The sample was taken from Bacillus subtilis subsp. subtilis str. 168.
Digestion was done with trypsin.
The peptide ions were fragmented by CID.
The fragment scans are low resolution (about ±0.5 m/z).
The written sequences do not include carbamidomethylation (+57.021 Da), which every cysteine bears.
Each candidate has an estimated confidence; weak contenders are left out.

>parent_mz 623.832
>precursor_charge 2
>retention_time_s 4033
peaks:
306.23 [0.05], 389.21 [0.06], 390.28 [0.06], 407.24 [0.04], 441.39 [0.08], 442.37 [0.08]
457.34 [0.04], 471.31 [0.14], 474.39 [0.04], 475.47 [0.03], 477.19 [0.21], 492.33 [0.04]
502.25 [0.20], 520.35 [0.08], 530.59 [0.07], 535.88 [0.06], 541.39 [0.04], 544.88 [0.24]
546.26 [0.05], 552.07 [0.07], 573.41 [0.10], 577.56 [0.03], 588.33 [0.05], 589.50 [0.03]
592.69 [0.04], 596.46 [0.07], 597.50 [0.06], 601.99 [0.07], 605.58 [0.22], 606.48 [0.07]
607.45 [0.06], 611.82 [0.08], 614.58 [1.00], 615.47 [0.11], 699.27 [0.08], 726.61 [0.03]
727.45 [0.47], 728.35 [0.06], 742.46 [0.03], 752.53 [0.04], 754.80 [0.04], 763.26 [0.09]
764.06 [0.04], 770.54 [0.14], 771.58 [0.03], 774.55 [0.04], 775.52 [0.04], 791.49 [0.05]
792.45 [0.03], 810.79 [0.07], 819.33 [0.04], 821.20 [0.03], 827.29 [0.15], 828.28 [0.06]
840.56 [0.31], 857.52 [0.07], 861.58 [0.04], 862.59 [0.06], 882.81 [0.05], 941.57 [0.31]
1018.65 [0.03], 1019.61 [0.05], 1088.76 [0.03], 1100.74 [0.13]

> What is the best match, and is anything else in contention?
TGFTLIHSGWK
Chance of being right: 99%

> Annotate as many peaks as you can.
306.23 -> b3, 389.21 -> b4-H2O, 390.28 -> y3, 407.24 -> b4, 471.31 -> y8²⁺, 477.19 -> y4, 492.33 -> a5, 502.25 -> b5-H2O, 520.35 -> b5, 544.88 -> y9²⁺, 573.41 -> y10²⁺, 596.46 -> y5-H2O, 727.45 -> y6, 728.35 -> y6 13C, 742.46 -> a7, 752.53 -> b7-H2O, 770.54 -> b7, 771.58 -> b7 13C, 840.56 -> y7, 857.52 -> b8, 941.57 -> y8, 1100.74 -> b10

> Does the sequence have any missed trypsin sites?
Missed cleavages: none.

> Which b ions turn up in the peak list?
b3, b4, b5, b7, b8 and b10.